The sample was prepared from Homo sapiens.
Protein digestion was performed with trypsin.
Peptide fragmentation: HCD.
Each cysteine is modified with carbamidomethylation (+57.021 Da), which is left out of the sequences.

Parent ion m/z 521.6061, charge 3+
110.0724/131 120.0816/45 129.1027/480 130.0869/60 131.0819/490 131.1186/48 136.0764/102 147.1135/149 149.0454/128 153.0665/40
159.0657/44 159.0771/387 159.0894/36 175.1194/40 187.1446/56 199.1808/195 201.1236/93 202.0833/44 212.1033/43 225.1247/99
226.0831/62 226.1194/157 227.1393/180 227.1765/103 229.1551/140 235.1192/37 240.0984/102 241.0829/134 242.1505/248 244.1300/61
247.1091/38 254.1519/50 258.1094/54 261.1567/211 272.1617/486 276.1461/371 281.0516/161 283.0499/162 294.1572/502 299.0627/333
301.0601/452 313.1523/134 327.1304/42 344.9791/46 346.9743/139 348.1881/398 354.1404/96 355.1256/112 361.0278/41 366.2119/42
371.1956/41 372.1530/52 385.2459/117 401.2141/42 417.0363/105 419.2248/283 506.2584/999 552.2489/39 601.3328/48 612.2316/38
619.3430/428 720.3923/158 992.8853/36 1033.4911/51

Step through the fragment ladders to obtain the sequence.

Neutral mass 1561.796 Da (precursor m/z 521.6061, 3+).

y series, C-terminal end first, starting from the mass of water plus a proton (19.018):
y1 147.1135: +128.0957 = K
y2 261.1567: +114.0432 = N
y3 348.1881: +87.0314 = S
y4 419.2248: +71.0367 = A
y5 506.2584: +87.0336 = S
y6 619.3430: +113.0846 = L/I
y7 720.3923: +101.0493 = T
Interval from the last y ion to the full peptide (MH+): 842.41 = a gap that this step does not resolve

b series, N-terminal end first, starting from the mass of a proton (1.007):
b2 159.0771: +158.0698 = a gap, perhaps A + S, or G + T
b3 272.1617: +113.0846 = L/I
b4 385.2459: +113.0842 = L/I

Given the precursor mass, the b ion at 385.2459 and the y ion at 720.3923 break bonds that are 458.17 apart: a gap that this step does not resolve

Putting the steps together: <gap 158.0698>LL<gap 458.17>TLSASNK. This is not a full sequence. Leu and Ile weigh the same, so both are written L.

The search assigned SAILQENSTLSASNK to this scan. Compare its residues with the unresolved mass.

- SA: calculated 158.069, observed 158.0698
- QENS: calculated 458.176, observed 458.17
Its calculated mass is 1561.795 Da, and the precursor gives 1561.796.

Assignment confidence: 0.99
Fragment ions: y1 147.1135; y2 261.1567; y2 2+ 131.0819; y3 348.1881; y4 419.2248; y5 506.2584; y6 619.3430; y7 720.3923; b2 159.0771; b3 272.1617; b4 385.2459; y1-H2O 129.1027; y1-NH3 130.0869; y2-NH3 244.1300; y4-H2O 401.2141; y6-H2O 601.3328; y10-NH3 1033.4911; b3-H2O 254.1519; internal IL-CO 199.1808; internal LS 201.1236; internal NS 202.0833; internal IL 227.1765; internal QE-H2O 240.0984; internal LQ 242.1505; internal QE 258.1094; internal QEN-H2O 354.1404; internal LQE 371.1956; internal QEN 372.1530